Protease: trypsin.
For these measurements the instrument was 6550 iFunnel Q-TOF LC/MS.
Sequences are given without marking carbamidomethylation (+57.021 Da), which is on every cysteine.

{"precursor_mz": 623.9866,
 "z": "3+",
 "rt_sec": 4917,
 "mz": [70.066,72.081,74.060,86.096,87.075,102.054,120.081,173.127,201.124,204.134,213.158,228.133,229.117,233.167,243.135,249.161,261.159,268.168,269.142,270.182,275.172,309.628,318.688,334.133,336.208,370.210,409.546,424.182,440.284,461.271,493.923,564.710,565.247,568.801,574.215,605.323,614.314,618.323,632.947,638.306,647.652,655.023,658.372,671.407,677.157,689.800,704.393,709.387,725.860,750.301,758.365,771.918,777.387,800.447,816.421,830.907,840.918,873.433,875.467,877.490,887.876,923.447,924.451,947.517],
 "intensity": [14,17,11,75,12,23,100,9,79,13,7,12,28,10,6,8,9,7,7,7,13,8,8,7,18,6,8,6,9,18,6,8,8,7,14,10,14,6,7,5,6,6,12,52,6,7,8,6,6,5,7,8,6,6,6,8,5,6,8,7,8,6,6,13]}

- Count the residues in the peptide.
  Residues: 17.

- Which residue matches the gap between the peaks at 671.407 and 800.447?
  Delta = 129.040; match: glutamate (E) (residue mass 129.043).

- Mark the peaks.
  74.060 y1++
204.134 y2
275.172 y3
461.271 y5
671.407 y7
336.208 y7++
800.447 y8
947.517 y9
229.117 b2
923.447 b8
758.365 b7-H2O
201.124 a2
228.133 VAG internal
233.167 LF-CO internal
243.135 LE internal
261.159 LF internal
424.182 FFE internal
70.066 imm. P
72.081 imm. V
86.096 imm. L/I
102.054 imm. E
120.081 imm. F
924.451 b8 iso1

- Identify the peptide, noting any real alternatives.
  DLFLESAFFEPISVAGK [confident, 99%]

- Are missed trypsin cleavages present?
  No missed sites.

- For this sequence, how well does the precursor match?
  Computed m/z 623.9926, giving -9.6 ppm error.

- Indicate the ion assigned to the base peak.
  m/z 120.081, ion imm. F, the immonium ion of phenylalanine.

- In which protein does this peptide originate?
  Phenylalanine--tRNA ligase beta subunit (pheT, A0A7L9GAQ3), residues 330 to 346.